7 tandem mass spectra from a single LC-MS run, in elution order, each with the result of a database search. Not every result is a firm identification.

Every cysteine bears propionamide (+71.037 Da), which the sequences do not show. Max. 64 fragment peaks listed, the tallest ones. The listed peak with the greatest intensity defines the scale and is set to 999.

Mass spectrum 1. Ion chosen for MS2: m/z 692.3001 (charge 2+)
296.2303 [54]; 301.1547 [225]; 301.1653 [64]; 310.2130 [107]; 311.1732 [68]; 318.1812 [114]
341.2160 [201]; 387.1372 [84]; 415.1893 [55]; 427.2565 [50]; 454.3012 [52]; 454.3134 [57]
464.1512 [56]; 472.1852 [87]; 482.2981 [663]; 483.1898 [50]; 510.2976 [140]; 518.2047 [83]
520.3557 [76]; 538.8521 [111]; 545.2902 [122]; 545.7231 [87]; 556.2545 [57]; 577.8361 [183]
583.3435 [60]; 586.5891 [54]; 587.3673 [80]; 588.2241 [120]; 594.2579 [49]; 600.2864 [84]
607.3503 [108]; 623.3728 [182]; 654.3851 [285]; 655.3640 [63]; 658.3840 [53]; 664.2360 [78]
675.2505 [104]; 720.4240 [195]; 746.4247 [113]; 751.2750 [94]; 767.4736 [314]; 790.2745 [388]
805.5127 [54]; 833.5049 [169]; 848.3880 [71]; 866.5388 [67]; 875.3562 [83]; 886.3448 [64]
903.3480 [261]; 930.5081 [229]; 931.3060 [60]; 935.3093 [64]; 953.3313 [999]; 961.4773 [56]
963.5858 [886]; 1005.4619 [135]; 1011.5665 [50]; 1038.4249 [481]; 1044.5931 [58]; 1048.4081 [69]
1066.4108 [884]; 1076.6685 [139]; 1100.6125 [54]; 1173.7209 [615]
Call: YPGGDCSSDIWI
Posterior probability: 90%
Chemical formula: C61H86N14O21S; Calculated monoisotopic mass: 1382.5813 Da; Error: +3.2 ppm
Annotation:
296.2303 [54] ?; 301.1547 [225] ?; 301.1653 [64] ?; 310.2130 [107] ?; 311.1732 [68] ?; 318.1812 [114] y2
341.2160 [201] ?; 387.1372 [84] ?; 415.1893 [55] ?; 427.2565 [50] ?; 454.3012 [52] ?; 454.3134 [57] ?
464.1512 [56] ?; 472.1852 [87] b5-H2O; 482.2981 [663] ?; 483.1898 [50] ?; 510.2976 [140] ?; 518.2047 [83] ?
520.3557 [76] ?; 538.8521 [111] ?; 545.2902 [122] ?; 545.7231 [87] ?; 556.2545 [57] ?; 577.8361 [183] ?
583.3435 [60] ?; 586.5891 [54] ?; 587.3673 [80] ?; 588.2241 [120] ?; 594.2579 [49] ?; 600.2864 [84] ?
607.3503 [108] ?; 623.3728 [182] ?; 654.3851 [285] ?; 655.3640 [63] ?; 658.3840 [53] ?; 664.2360 [78] b6
675.2505 [104] ?; 720.4240 [195] ?; 746.4247 [113] ?; 751.2750 [94] b7; 767.4736 [314] ?; 790.2745 [388] ?
805.5127 [54] ?; 833.5049 [169] ?; 848.3880 [71] ?; 866.5388 [67] ?; 875.3562 [83] ?; 886.3448 [64] ?
903.3480 [261] ?; 930.5081 [229] ?; 931.3060 [60] ?; 935.3093 [64] b9-H2O; 953.3313 [999] b9; 961.4773 [56] ?
963.5858 [886] ?; 1005.4619 [135] ?; 1011.5665 [50] ?; 1038.4249 [481] a10; 1044.5931 [58] ?; 1048.4081 [69] b10-H2O
1066.4108 [884] b10; 1076.6685 [139] ?; 1100.6125 [54] ?; 1173.7209 [615] ?

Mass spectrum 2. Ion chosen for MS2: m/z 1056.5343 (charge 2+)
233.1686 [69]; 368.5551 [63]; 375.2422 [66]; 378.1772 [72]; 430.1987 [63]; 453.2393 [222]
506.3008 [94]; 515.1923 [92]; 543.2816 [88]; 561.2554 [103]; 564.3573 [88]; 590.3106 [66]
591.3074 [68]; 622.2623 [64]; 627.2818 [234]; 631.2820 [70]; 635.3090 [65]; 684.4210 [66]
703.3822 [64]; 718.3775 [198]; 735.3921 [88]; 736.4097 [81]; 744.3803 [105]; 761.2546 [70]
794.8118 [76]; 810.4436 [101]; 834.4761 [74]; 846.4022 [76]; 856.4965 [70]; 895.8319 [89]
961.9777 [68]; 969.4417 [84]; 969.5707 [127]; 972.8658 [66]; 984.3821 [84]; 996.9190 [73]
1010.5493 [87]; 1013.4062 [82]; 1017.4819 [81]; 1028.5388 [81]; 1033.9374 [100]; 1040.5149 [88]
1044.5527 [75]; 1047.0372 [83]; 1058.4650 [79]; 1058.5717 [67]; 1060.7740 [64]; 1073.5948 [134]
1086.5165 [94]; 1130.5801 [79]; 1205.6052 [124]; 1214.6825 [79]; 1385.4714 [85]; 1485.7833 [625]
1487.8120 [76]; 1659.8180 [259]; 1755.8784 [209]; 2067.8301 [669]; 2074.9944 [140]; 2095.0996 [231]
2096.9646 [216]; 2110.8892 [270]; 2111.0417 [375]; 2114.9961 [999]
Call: (pyro)-QEVICPCASSPEALTVAIR
Posterior probability: 60%
Competing matches: something unlisted (40%)
Annotation:
233.1686 [69] ?; 368.5551 [63] ?; 375.2422 [66] ?; 378.1772 [72] ?; 430.1987 [63] ?; 453.2393 [222] b4
506.3008 [94] ?; 515.1923 [92] ?; 543.2816 [88] ?; 561.2554 [103] ?; 564.3573 [88] ?; 590.3106 [66] ?
591.3074 [68] ?; 622.2623 [64] ?; 627.2818 [234] b5; 631.2820 [70] ?; 635.3090 [65] ?; 684.4210 [66] ?
703.3822 [64] ?; 718.3775 [198] ?; 735.3921 [88] ?; 736.4097 [81] ?; 744.3803 [105] ?; 761.2546 [70] ?
794.8118 [76] ?; 810.4436 [101] ?; 834.4761 [74] ?; 846.4022 [76] ?; 856.4965 [70] ?; 895.8319 [89] ?
961.9777 [68] ?; 969.4417 [84] ?; 969.5707 [127] y9; 972.8658 [66] ?; 984.3821 [84] ?; 996.9190 [73] ?
1010.5493 [87] ?; 1013.4062 [82] ?; 1017.4819 [81] ?; 1028.5388 [81] ?; 1033.9374 [100] ?; 1040.5149 [88] ?
1044.5527 [75] ?; 1047.0372 [83] ?; 1058.4650 [79] ?; 1058.5717 [67] ?; 1060.7740 [64] ?; 1073.5948 [134] ?
1086.5165 [94] ?; 1130.5801 [79] ?; 1205.6052 [124] ?; 1214.6825 [79] y12; 1385.4714 [85] ?; 1485.7833 [625] y14
1487.8120 [76] ?; 1659.8180 [259] y15; 1755.8784 [209] y16-NH3; 2067.8301 [669] ?; 2074.9944 [140] ?; 2095.0996 [231] ?
2096.9646 [216] ?; 2110.8892 [270] ?; 2111.0417 [375] ?; 2114.9961 [999] ?

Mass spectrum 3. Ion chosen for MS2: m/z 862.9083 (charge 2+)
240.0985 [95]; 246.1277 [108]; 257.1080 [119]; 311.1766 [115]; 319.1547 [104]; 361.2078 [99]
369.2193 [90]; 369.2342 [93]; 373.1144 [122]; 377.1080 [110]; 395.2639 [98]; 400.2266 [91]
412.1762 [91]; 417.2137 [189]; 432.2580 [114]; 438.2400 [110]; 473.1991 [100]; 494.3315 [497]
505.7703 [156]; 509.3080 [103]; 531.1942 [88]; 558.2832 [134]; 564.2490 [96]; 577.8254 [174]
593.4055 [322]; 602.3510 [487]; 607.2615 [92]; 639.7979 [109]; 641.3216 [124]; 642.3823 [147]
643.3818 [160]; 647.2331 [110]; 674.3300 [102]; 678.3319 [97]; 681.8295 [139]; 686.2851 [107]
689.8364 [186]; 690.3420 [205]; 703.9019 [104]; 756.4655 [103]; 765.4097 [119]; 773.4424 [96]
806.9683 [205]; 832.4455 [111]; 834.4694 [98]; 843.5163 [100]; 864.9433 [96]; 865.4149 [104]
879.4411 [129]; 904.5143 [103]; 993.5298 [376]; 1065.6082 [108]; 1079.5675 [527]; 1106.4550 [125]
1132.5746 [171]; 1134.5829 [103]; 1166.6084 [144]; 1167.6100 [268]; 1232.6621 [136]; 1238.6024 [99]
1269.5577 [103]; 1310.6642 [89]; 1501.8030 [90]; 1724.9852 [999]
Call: (pyro)-QCSWSSLNYGIDLGK
Posterior probability: 90%
Chemical formula: C76H113N19O25S; Calculated monoisotopic mass: 1723.7876 Da; Error: +8.4 ppm
Annotation:
240.0985 [95] ?; 246.1277 [108] ?; 257.1080 [119] ?; 311.1766 [115] ?; 319.1547 [104] ?; 361.2078 [99] ?
369.2193 [90] ?; 369.2342 [93] ?; 373.1144 [122] b3; 377.1080 [110] ?; 395.2639 [98] ?; 400.2266 [91] ?
412.1762 [91] ?; 417.2137 [189] ?; 432.2580 [114] ?; 438.2400 [110] ?; 473.1991 [100] ?; 494.3315 [497] ?
505.7703 [156] ?; 509.3080 [103] ?; 531.1942 [88] ?; 558.2832 [134] ?; 564.2490 [96] ?; 577.8254 [174] ?
593.4055 [322] ?; 602.3510 [487] y6; 607.2615 [92] ?; 639.7979 [109] ?; 641.3216 [124] ?; 642.3823 [147] ?
643.3818 [160] ?; 647.2331 [110] ?; 674.3300 [102] ?; 678.3319 [97] ?; 681.8295 [139] ?; 686.2851 [107] ?
689.8364 [186] ?; 690.3420 [205] ?; 703.9019 [104] ?; 756.4655 [103] ?; 765.4097 [119] y7; 773.4424 [96] ?
806.9683 [205] ?; 832.4455 [111] ?; 834.4694 [98] ?; 843.5163 [100] ?; 864.9433 [96] ?; 865.4149 [104] ?
879.4411 [129] y8; 904.5143 [103] ?; 993.5298 [376] ?; 1065.6082 [108] ?; 1079.5675 [527] y10; 1106.4550 [125] ?
1132.5746 [171] ?; 1134.5829 [103] ?; 1166.6084 [144] y11; 1167.6100 [268] ?; 1232.6621 [136] ?; 1238.6024 [99] ?
1269.5577 [103] ?; 1310.6642 [89] ?; 1501.8030 [90] ?; 1724.9852 [999] ?

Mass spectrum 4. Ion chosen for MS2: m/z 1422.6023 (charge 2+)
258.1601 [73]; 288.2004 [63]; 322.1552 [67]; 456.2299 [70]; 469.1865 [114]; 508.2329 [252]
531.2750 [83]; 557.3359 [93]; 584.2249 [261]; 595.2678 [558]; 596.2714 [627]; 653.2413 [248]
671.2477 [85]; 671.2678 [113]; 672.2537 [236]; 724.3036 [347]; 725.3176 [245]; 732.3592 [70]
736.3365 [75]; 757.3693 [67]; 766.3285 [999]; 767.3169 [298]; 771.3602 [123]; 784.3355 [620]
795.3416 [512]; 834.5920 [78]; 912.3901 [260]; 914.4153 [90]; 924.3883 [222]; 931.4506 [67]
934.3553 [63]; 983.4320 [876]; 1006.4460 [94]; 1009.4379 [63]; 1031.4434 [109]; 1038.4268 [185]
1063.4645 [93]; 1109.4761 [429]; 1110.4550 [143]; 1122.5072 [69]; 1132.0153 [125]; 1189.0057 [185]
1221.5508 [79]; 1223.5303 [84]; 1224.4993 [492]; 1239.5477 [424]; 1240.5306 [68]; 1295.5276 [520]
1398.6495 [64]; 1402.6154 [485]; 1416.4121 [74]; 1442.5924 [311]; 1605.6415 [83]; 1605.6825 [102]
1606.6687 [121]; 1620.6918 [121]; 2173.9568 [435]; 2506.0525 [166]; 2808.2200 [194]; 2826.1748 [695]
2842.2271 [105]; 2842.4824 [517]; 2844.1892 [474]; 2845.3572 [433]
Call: (pyro)-QDLEDSLQAQQYFADANEAESWM(ox)R
Posterior probability: 99%
Chemical formula: C121H174N32O46S; Calculated monoisotopic mass: 2843.1981 Da; Error: -2.8 ppm
Annotation:
258.1601 [73] ?; 288.2004 [63] ?; 322.1552 [67] y2; 456.2299 [70] ?; 469.1865 [114] b4; 508.2329 [252] y3
531.2750 [83] ?; 557.3359 [93] ?; 584.2249 [261] b5; 595.2678 [558] y4; 596.2714 [627] ?; 653.2413 [248] b6-H2O
671.2477 [85] b6; 671.2678 [113] ?; 672.2537 [236] ?; 724.3036 [347] y5; 725.3176 [245] ?; 732.3592 [70] ?
736.3365 [75] ?; 757.3693 [67] ?; 766.3285 [999] b7-H2O; 767.3169 [298] b7-NH3; 771.3602 [123] ?; 784.3355 [620] b7
795.3416 [512] y6; 834.5920 [78] ?; 912.3901 [260] b8; 914.4153 [90] ?; 924.3883 [222] y7; 931.4506 [67] ?
934.3553 [63] ?; 983.4320 [876] b9; 1006.4460 [94] ?; 1009.4379 [63] ?; 1031.4434 [109] ?; 1038.4268 [185] y8
1063.4645 [93] ?; 1109.4761 [429] y9; 1110.4550 [143] ?; 1122.5072 [69] y19-NH3^2; 1132.0153 [125] ?; 1189.0057 [185] ?
1221.5508 [79] b11-H2O; 1223.5303 [84] ?; 1224.4993 [492] y10; 1239.5477 [424] b11; 1240.5306 [68] ?; 1295.5276 [520] y11
1398.6495 [64] ?; 1402.6154 [485] b12; 1416.4121 [74] ?; 1442.5924 [311] y12; 1605.6415 [83] ?; 1605.6825 [102] y13
1606.6687 [121] ?; 1620.6918 [121] b14; 2173.9568 [435] y18; 2506.0525 [166] b22-NH3; 2808.2200 [194] ?; 2826.1748 [695] ?
2842.2271 [105] ?; 2842.4824 [517] ?; 2844.1892 [474] parent; 2845.3572 [433] ?

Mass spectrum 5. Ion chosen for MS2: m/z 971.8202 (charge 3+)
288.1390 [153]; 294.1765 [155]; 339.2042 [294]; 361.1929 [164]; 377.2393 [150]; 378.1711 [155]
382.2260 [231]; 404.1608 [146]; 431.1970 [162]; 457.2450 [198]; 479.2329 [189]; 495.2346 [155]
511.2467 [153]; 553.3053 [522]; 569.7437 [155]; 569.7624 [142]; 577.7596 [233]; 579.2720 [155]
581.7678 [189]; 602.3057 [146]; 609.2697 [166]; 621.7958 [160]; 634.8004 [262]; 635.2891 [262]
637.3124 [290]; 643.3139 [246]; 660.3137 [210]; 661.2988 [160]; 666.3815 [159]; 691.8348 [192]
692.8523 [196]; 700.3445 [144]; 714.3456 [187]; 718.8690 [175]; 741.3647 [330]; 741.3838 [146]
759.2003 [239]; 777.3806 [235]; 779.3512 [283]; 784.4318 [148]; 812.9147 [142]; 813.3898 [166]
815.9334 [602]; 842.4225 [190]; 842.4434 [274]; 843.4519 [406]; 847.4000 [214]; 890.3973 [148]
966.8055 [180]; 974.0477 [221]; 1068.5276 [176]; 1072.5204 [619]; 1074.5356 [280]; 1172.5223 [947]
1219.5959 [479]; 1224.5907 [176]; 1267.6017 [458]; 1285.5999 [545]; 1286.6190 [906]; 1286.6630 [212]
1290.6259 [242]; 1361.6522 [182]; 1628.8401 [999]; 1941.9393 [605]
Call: GPSPLTM(ox)GAQDTLPVAAAFTETVNAYFK
Posterior probability: 90%
Chemical formula: C131H201N31O42S; Calculated monoisotopic mass: 2912.4266 Da; Error: +4.2 ppm
Annotation:
288.1390 [153] ?; 294.1765 [155] y2; 339.2042 [294] internal PVAA; 361.1929 [164] ?; 377.2393 [150] ?; 378.1711 [155] ?
382.2260 [231] ?; 404.1608 [146] internal M(ox)GAQ; 431.1970 [162] ?; 457.2450 [198] y3; 479.2329 [189] ?; 495.2346 [155] ?
511.2467 [153] y4-NH3; 553.3053 [522] b6; 569.7437 [155] ?; 569.7624 [142] ?; 577.7596 [233] ?; 579.2720 [155] ?
581.7678 [189] ?; 602.3057 [146] ?; 609.2697 [166] ?; 621.7958 [160] ?; 634.8004 [262] ?; 635.2891 [262] ?
637.3124 [290] y11-NH3^2; 643.3139 [246] internal PSPLTM(ox); 660.3137 [210] ?; 661.2988 [160] ?; 666.3815 [159] ?; 691.8348 [192] ?
692.8523 [196] ?; 700.3445 [144] b7; 714.3456 [187] ?; 718.8690 [175] ?; 741.3647 [330] ?; 741.3838 [146] y6
759.2003 [239] ?; 777.3806 [235] ?; 779.3512 [283] ?; 784.4318 [148] ?; 812.9147 [142] ?; 813.3898 [166] ?
815.9334 [602] ?; 842.4225 [190] ?; 842.4434 [274] y7; 843.4519 [406] ?; 847.4000 [214] ?; 890.3973 [148] ?
966.8055 [180] ?; 974.0477 [221] ?; 1068.5276 [176] ?; 1072.5204 [619] y9; 1074.5356 [280] ?; 1172.5223 [947] b12
1219.5959 [479] y10; 1224.5907 [176] ?; 1267.6017 [458] b13-H2O; 1285.5999 [545] b13; 1286.6190 [906] ?; 1286.6630 [212] ?
1290.6259 [242] y11; 1361.6522 [182] y12; 1628.8401 [999] y15; 1941.9393 [605] ?

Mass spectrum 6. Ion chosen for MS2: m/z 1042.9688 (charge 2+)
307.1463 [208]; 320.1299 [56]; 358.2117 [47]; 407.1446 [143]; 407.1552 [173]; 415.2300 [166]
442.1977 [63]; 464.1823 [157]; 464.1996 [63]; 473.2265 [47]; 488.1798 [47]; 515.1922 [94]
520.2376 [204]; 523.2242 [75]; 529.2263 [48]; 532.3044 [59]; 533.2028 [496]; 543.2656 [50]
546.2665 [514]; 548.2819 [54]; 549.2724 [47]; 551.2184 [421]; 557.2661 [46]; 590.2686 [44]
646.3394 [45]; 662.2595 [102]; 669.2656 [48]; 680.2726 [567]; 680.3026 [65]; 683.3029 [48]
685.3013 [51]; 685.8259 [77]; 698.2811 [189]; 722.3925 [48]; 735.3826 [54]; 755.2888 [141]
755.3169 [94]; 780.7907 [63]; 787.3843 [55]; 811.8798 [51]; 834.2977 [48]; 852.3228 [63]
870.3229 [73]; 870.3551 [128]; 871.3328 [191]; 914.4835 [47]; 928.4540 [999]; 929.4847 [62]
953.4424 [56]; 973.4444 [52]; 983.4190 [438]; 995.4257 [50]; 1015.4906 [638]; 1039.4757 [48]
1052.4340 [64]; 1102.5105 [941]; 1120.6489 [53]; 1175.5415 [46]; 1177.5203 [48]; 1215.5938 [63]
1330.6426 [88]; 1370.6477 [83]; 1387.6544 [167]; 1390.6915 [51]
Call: TPENFPCKNLDENYCR
Posterior probability: 90%
Chemical formula: C88H133N25O30S2; Calculated monoisotopic mass: 2083.9092 Da; Error: +6.7 ppm
Annotation:
307.1463 [208] ?; 320.1299 [56] ?; 358.2117 [47] ?; 407.1446 [143] ?; 407.1552 [173] ?; 415.2300 [166] ?
442.1977 [63] b4; 464.1823 [157] ?; 464.1996 [63] ?; 473.2265 [47] ?; 488.1798 [47] ?; 515.1922 [94] ?
520.2376 [204] ?; 523.2242 [75] ?; 529.2263 [48] ?; 532.3044 [59] ?; 533.2028 [496] ?; 543.2656 [50] ?
546.2665 [514] ?; 548.2819 [54] ?; 549.2724 [47] ?; 551.2184 [421] ?; 557.2661 [46] ?; 590.2686 [44] ?
646.3394 [45] ?; 662.2595 [102] ?; 669.2656 [48] ?; 680.2726 [567] ?; 680.3026 [65] ?; 683.3029 [48] ?
685.3013 [51] ?; 685.8259 [77] ?; 698.2811 [189] ?; 722.3925 [48] ?; 735.3826 [54] ?; 755.2888 [141] ?
755.3169 [94] y5; 780.7907 [63] ?; 787.3843 [55] ?; 811.8798 [51] ?; 834.2977 [48] ?; 852.3228 [63] y6-H2O
870.3229 [73] ?; 870.3551 [128] y6; 871.3328 [191] ?; 914.4835 [47] ?; 928.4540 [999] ?; 929.4847 [62] ?
953.4424 [56] ?; 973.4444 [52] ?; 983.4190 [438] y7; 995.4257 [50] ?; 1015.4906 [638] ?; 1039.4757 [48] ?
1052.4340 [64] ?; 1102.5105 [941] b9; 1120.6489 [53] ?; 1175.5415 [46] ?; 1177.5203 [48] ?; 1215.5938 [63] b10
1330.6426 [88] b11; 1370.6477 [83] ?; 1387.6544 [167] ?; 1390.6915 [51] ?

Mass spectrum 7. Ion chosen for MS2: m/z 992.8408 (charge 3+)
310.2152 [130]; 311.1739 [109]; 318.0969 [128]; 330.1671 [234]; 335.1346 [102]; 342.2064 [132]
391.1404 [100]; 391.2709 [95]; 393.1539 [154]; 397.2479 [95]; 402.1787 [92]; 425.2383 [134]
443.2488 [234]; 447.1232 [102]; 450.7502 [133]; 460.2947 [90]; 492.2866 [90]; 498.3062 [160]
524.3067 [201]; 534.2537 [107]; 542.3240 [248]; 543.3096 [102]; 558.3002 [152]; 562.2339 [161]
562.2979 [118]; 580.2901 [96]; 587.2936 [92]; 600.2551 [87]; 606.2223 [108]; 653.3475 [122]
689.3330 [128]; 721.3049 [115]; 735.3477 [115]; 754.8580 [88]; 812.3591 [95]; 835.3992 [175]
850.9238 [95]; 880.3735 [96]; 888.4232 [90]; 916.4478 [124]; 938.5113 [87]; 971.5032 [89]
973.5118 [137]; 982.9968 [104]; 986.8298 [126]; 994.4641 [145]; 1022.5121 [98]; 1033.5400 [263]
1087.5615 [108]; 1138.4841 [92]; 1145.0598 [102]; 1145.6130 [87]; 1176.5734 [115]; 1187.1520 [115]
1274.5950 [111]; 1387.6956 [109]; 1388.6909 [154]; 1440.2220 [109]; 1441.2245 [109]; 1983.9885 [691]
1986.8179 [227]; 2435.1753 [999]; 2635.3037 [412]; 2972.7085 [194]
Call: VLETVFDEVIMVDVLDSGDSAHLTLMK
Posterior probability: 90%
Chemical formula: C131H214N30O44S2; Calculated monoisotopic mass: 2975.4872 Da; Error: +4.5 ppm
Annotation:
310.2152 [130] ?; 311.1739 [109] ?; 318.0969 [128] ?; 330.1671 [234] internal ETV; 335.1346 [102] ?; 342.2064 [132] b3
391.1404 [100] ?; 391.2709 [95] ?; 393.1539 [154] ?; 397.2479 [95] ?; 402.1787 [92] ?; 425.2383 [134] b4-H2O
443.2488 [234] b4; 447.1232 [102] ?; 450.7502 [133] y8^2; 460.2947 [90] ?; 492.2866 [90] y4; 498.3062 [160] ?
524.3067 [201] b5-H2O; 534.2537 [107] ?; 542.3240 [248] b5; 543.3096 [102] ?; 558.3002 [152] ?; 562.2339 [161] ?
562.2979 [118] ?; 580.2901 [96] y11^2; 587.2936 [92] ?; 600.2551 [87] ?; 606.2223 [108] ?; 653.3475 [122] ?
689.3330 [128] ?; 721.3049 [115] ?; 735.3477 [115] ?; 754.8580 [88] ?; 812.3591 [95] ?; 835.3992 [175] ?
850.9238 [95] y16^2; 880.3735 [96] ?; 888.4232 [90] ?; 916.4478 [124] y17^2; 938.5113 [87] ?; 971.5032 [89] ?
973.5118 [137] ?; 982.9968 [104] ?; 986.8298 [126] parent-H2O^3; 994.4641 [145] ?; 1022.5121 [98] y19^2; 1033.5400 [263] ?
1087.5615 [108] ?; 1138.4841 [92] ?; 1145.0598 [102] ?; 1145.6130 [87] b10; 1176.5734 [115] ?; 1187.1520 [115] ?
1274.5950 [111] y12; 1387.6956 [109] y13; 1388.6909 [154] y13 iso1; 1440.2220 [109] ?; 1441.2245 [109] ?; 1983.9885 [691] ?
1986.8179 [227] ?; 2435.1753 [999] y22; 2635.3037 [412] y24; 2972.7085 [194] ?

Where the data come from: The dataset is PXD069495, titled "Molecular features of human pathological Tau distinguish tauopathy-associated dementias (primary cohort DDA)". The sample is from Homo sapiens. Sample details: material: cerebral cortex; clinical group: Alzheimer disease; extract: sarkosyl-insoluble fraction. Peptides were produced with trypsin as the protease. Instrument: timsTOF Pro.